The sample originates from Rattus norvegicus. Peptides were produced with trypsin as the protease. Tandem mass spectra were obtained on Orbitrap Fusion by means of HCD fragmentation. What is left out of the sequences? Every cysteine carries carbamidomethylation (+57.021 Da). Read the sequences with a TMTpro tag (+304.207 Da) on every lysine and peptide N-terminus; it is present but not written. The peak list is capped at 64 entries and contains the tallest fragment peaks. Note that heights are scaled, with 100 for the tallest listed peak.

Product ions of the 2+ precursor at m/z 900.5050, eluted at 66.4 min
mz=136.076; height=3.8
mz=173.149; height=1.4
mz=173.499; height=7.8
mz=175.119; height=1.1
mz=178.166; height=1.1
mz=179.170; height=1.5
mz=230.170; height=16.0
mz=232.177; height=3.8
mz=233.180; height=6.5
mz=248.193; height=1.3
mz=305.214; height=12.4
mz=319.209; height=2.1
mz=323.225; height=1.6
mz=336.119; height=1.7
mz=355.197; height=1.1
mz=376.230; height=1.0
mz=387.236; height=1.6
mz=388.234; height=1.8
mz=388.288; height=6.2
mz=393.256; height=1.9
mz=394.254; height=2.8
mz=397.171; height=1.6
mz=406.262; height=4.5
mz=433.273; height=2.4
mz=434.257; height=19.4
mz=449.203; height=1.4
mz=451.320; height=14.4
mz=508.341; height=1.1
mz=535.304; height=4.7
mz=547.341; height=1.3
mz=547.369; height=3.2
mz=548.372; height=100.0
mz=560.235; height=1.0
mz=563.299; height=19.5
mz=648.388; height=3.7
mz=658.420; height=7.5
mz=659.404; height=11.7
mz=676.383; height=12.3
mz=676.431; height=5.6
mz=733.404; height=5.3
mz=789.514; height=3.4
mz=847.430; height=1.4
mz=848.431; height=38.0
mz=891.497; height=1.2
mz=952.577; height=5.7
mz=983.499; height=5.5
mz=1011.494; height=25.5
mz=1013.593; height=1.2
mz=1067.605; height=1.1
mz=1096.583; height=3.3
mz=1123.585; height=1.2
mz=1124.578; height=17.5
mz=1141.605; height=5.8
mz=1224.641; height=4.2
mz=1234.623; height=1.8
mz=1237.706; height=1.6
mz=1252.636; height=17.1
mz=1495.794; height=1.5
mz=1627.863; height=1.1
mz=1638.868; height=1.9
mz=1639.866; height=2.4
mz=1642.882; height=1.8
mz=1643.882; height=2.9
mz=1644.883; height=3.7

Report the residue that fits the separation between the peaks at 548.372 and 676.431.
The gap is 128.059, which matches glutamine (Q), residue mass 128.059.

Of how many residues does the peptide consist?
Its length is 10 residues.

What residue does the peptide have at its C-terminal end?
K = lysine.

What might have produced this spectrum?
#1 EELGDYLQPK (prob. 99%)

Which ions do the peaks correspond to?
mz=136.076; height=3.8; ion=imm(Y)
mz=173.149; height=1.4; ion=?
mz=173.499; height=7.8; ion=?
mz=175.119; height=1.1; ion=?
mz=178.166; height=1.1; ion=?
mz=179.170; height=1.5; ion=?
mz=230.170; height=16.0; ion=?
mz=232.177; height=3.8; ion=?
mz=233.180; height=6.5; ion=?
mz=248.193; height=1.3; ion=?
mz=305.214; height=12.4; ion=tag ion
mz=319.209; height=2.1; ion=?
mz=323.225; height=1.6; ion=?
mz=336.119; height=1.7; ion=internal GDY
mz=355.197; height=1.1; ion=?
mz=376.230; height=1.0; ion=?
mz=387.236; height=1.6; ion=?
mz=388.234; height=1.8; ion=?
mz=388.288; height=6.2; ion=?
mz=393.256; height=1.9; ion=?
mz=394.254; height=2.8; ion=?
mz=397.171; height=1.6; ion=?
mz=406.262; height=4.5; ion=a1
mz=433.273; height=2.4; ion=?
mz=434.257; height=19.4; ion=b1
mz=449.203; height=1.4; ion=internal LGDY
mz=451.320; height=14.4; ion=y1
mz=508.341; height=1.1; ion=?
mz=535.304; height=4.7; ion=a2
mz=547.341; height=1.3; ion=?
mz=547.369; height=3.2; ion=?
mz=548.372; height=100.0; ion=y2
mz=560.235; height=1.0; ion=?
mz=563.299; height=19.5; ion=b2
mz=648.388; height=3.7; ion=a3
mz=658.420; height=7.5; ion=y3-H2O
mz=659.404; height=11.7; ion=y3-NH3
mz=676.383; height=12.3; ion=b3
mz=676.431; height=5.6; ion=y3
mz=733.404; height=5.3; ion=b4
mz=789.514; height=3.4; ion=y4
mz=847.430; height=1.4; ion=?
mz=848.431; height=38.0; ion=b5
mz=891.497; height=1.2; ion=p-H2O(2+)
mz=952.577; height=5.7; ion=y5
mz=983.499; height=5.5; ion=a6
mz=1011.494; height=25.5; ion=b6
mz=1013.593; height=1.2; ion=?
mz=1067.605; height=1.1; ion=y6
mz=1096.583; height=3.3; ion=a7
mz=1123.585; height=1.2; ion=?
mz=1124.578; height=17.5; ion=b7
mz=1141.605; height=5.8; ion=?
mz=1224.641; height=4.2; ion=a8
mz=1234.623; height=1.8; ion=b8-H2O
mz=1237.706; height=1.6; ion=y8
mz=1252.636; height=17.1; ion=b8
mz=1495.794; height=1.5; ion=?
mz=1627.863; height=1.1; ion=?
mz=1638.868; height=1.9; ion=?
mz=1639.866; height=2.4; ion=?
mz=1642.882; height=1.8; ion=?
mz=1643.882; height=2.9; ion=?
mz=1644.883; height=3.7; ion=?